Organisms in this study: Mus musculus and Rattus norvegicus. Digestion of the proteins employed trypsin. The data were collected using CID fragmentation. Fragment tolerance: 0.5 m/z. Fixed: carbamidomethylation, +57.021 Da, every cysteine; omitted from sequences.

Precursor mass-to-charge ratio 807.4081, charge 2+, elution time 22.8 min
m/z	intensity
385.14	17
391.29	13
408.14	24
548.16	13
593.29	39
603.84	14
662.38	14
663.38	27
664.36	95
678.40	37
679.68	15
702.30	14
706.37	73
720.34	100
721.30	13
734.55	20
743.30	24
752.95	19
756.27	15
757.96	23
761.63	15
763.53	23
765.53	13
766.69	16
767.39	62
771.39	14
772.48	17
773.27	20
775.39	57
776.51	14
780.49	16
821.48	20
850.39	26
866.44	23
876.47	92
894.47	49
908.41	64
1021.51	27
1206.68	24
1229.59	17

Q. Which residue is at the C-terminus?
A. The residue is lysine (K).

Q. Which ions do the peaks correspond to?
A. 385.14 -> b3; 408.14 -> y3; 593.29 -> b5; 603.84 -> b11 2+; 678.40 -> a6; 702.30 -> y6-H2O; 706.37 -> b6; 720.34 -> y6; 721.30 -> y6 13C; 734.55 -> b13 2+; 775.39 -> b7-H2O; 776.51 -> b7-H2O 13C; 821.48 -> y7; 866.44 -> a8; 876.47 -> b8-H2O; 894.47 -> b8; 908.41 -> y8; 1021.51 -> y9; 1206.68 -> b11; 1229.59 -> y11

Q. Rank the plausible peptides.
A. LRDAHLSTPSQCTK
How sure: confident

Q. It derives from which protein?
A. Calcium-activated potassium channel subunit alpha-1 (Kcnma1, Q08460, Mus musculus), residues 1113 to 1126 (not unique: other genes encoding it, 1).

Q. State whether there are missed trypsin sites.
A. 1 in total, after R2.

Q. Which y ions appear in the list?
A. y3, y6, y7, y8, y9 and y11.